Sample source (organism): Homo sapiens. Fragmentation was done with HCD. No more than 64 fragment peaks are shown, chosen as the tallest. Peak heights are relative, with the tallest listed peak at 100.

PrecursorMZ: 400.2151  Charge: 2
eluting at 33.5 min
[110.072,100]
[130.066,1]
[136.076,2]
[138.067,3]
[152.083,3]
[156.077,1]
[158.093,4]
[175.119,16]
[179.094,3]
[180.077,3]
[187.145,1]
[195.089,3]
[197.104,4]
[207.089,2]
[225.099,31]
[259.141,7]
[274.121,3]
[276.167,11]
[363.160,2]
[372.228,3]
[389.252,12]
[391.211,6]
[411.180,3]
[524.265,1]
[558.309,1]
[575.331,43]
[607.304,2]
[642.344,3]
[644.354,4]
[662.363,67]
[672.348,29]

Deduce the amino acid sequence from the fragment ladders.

Taking the precursor at m/z 400.2151 with its charge of 2+, we get a neutral mass of 798.416 Da.

y ions: C-terminus first, starting mass water plus a proton (19.018):
y1 175.119: +156.101 = R
y2 276.167: +101.048 = T
y3 389.252: +113.085 = L/I
y4 575.331: +186.079 = W
y5 662.363: +87.032 = S
MH+ exceeds the last y ion by 137.06, corresponding to H

The b ions, taken from the N-terminus, build up from a proton (1.007):
b2 225.099: +224.092 = a gap that may be H + S (this step gives no order)
b3 411.180: +186.081 = W
b4 524.265: +113.085 = L/I
Spacing between the final b ion and MH+ minus water: 257.15 = a gap that may be E + K, or R + T (this step gives no order)

HSWLTR is the matched peptide, and its calculated mass is 798.414 Da. Caveat: nothing in these steps tells L from I.

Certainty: 85%
Next best: HSWITR 15%
Peaks accounted for for the first candidate: 175.119 (y1); 276.167 (y2); 389.252 (y3); 575.331 (y4); 662.363 (y5); 225.099 (b2); 411.180 (b3); 524.265 (b4); 158.093 (y1-NH3); 259.141 (y2-NH3); 372.228 (y3-NH3); 558.309 (y4-NH3); 644.354 (y5-H2O); 207.089 (b2-H2O); 607.304 (b5-H2O); 197.104 (a2); 391.211 (precursor-H2O^2); 274.121 (int(SW)); 110.072 (imm. H)